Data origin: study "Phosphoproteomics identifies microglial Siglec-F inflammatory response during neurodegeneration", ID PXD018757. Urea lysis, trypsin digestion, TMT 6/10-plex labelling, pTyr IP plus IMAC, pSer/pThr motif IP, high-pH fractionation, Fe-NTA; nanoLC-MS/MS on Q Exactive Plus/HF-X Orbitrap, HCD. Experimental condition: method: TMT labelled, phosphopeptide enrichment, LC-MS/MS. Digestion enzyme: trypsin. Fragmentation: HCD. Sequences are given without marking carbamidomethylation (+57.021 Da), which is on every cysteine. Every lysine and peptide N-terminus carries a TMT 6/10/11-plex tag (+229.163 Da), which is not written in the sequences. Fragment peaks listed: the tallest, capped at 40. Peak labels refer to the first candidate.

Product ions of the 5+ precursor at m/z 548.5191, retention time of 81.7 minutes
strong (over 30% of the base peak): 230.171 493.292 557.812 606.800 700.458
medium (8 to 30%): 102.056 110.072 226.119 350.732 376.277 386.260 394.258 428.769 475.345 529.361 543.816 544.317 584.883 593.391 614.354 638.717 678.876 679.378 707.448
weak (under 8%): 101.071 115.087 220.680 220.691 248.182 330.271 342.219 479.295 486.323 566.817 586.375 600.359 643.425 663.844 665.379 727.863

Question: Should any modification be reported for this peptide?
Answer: Yes, this peptide carries phosphorylation on S4.

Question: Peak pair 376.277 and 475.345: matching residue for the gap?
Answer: The spacing of 99.068 matches valine (V), whose residue mass is 99.068.

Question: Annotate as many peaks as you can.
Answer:
m/z 376.277: y1 +K
m/z 475.345: y2 +V
m/z 700.458: y4 +PQ
m/z 350.732: y4²⁺
m/z 529.361: y5²⁺ +K
m/z 593.391: y6²⁺ +Q
m/z 707.448: y8²⁺ +EV
m/z 394.258: b3²⁺ +KAE
m/z 606.800: b6²⁺ +S(ph)EE
m/z 727.863: b8²⁺ +LE
m/z 586.375: y3-NH3
m/z 342.219: y4-NH3²⁺
m/z 584.883: y6-NH3²⁺
m/z 428.769: b4-H3PO4²⁺
m/z 493.292: b5-H3PO4²⁺
m/z 557.812: b6-H3PO4²⁺
m/z 614.354: b7-H3PO4²⁺
m/z 678.876: b8-H3PO4²⁺
m/z 226.119: PQ internal
m/z 486.323: QK internal
m/z 101.071: Q immonium
m/z 102.056: E immonium
m/z 230.171: cleaved tag
m/z 679.378: b8-H3PO4²⁺ M+1

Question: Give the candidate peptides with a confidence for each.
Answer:
1. KAES(ph)EELEVQKPQVK | 99%

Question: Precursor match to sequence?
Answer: We calculate m/z 548.5160, so the error is +5.6 ppm.